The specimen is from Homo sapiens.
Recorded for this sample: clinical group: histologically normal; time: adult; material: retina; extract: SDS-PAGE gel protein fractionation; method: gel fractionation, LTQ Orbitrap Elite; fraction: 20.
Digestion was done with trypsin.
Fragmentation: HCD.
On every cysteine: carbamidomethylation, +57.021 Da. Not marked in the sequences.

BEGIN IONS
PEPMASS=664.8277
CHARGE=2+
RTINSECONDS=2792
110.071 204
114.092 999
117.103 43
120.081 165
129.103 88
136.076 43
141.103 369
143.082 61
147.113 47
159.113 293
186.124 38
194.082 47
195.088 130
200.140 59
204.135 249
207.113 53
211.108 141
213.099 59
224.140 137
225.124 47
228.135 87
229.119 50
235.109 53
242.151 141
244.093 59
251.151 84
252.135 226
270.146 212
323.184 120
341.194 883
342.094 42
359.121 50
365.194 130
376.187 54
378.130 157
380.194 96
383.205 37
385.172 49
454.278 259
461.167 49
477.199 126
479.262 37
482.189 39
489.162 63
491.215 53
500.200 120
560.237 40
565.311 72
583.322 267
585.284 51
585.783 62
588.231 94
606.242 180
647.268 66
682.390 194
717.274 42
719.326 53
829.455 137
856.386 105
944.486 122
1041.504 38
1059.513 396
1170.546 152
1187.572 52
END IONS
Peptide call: [Acetyl]-VQDDFVEIHGK
Conf.: 99%
Modifications: acetylation on the N-terminus; Molecular formula: C59H89N15O20; Species: Homo sapiens; Observed mass: 1327.641 Da; Order not shown by the fragments: none
Peak identities: 110.07 = imm H; 114.09 = a1; 120.08 = imm F; 129.10 = y1-18; 147.11 = y1; 186.12 = y2-18; 195.09 = int HG; 204.14 = y2; 211.11 = int VE-18; 229.12 = int VE; 242.15 = a2; 244.09 = int QD; 251.15 = int IH; 252.14 = b2-18; 270.15 = b2; 323.18 = y3-18; 341.19 = y3; 359.12 = int QDD; 376.19 = int FVE; 378.13 = int DDF; 380.19 = int EIH; 385.17 = b3; 454.28 = y4; 477.20 = int DDFV; 479.26 = int VEIH; 482.19 = b4-18; 491.22 = int DFVE; 500.20 = b4; 565.31 = y5-18; 583.32 = y5; 585.28 = y10-18^2; 585.78 = y10-18^2 iso1; 647.27 = b5; 682.39 = y6; 829.46 = y7; 944.49 = y8; 1041.50 = y9-18; 1059.51 = y9; 1170.55 = y10-17; 1187.57 = y10